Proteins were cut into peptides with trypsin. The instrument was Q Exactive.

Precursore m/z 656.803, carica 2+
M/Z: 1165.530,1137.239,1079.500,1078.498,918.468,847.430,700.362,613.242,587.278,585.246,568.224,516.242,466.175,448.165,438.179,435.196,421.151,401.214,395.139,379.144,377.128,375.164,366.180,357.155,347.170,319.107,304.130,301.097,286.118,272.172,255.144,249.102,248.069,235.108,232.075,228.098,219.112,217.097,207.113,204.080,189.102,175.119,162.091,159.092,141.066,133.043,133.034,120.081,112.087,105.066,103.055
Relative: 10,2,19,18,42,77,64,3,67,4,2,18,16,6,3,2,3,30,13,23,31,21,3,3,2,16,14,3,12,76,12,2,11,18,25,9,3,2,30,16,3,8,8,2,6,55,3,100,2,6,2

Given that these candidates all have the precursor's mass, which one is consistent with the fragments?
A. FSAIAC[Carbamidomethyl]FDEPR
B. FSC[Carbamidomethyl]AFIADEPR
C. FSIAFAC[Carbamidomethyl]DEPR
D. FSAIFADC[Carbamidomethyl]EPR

Answer: B
Matched b and y ion counts: 7 for A, 14 for B, 7 for C and 6 for D.

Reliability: 99%
Ion assignments: 120.081 (imm(F)), 847.430 (y7), 272.172 (y2), 587.278 (y5), 700.362 (y6), 133.043 (imm(C(cam))), 918.468 (y8), 377.128 (b3-H2O), 207.113 (a2), 401.214 (y3), 232.075 (C[Carbamidomethyl]A internal), 379.144 (C[Carbamidomethyl]AF internal), 1079.500 (y9 M+1), 516.242 (y4), 235.108 (b2), 1078.498 (y9), 319.107 (SC[Carbamidomethyl]A internal), 466.175 (b4), 204.080 (C[Carbamidomethyl]A-CO internal), 395.139 (b3), 255.144 (y2-NH3), 248.069 (SC[Carbamidomethyl] internal), 1165.530 (y10), 175.119 (y1), 448.165 (b4-H2O), 585.246 (a5), 301.097 (SC[Carbamidomethyl]A-H2O internal), 219.112 (AF internal), 438.179 (a4), 613.242 (b5), 217.097 (b2-H2O), 112.087 (imm(R-NH3))